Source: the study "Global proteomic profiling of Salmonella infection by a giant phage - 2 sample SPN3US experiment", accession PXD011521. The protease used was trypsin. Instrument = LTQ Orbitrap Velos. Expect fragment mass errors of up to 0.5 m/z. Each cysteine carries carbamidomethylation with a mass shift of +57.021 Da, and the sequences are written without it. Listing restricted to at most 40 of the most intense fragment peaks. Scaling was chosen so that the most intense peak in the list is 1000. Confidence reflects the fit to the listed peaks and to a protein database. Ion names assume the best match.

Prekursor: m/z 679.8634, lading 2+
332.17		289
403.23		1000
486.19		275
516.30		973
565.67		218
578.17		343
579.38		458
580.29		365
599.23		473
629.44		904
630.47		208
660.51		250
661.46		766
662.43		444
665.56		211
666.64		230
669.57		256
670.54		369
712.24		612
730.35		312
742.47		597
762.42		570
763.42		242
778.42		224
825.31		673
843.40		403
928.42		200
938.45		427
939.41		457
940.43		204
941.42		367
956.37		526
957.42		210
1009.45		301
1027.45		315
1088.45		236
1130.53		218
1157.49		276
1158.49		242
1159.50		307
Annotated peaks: {"332.17": "y3", "403.23": "y4", "486.19": "b4-H2O", "516.30": "y5", "565.67": "y10++", "599.23": "b5-H2O", "629.44": "y6", "630.47": "y6 13C", "670.54": "parent-H2O++", "730.35": "b6", "742.47": "y7", "843.40": "b7", "938.45": "b8-H2O", "956.37": "b8", "957.42": "b8 13C", "1027.45": "b9", "1130.53": "y10"}
First choice: EVCDLLLLAQGK
ID confidence: 99%
Formula: C59H103N15O19S | Mass error: -11.2 ppm | Backbone bonds with an ion: 6 of 11 | Order not fixed by the main ion series: E1-V2, C3-L5, Q10-K12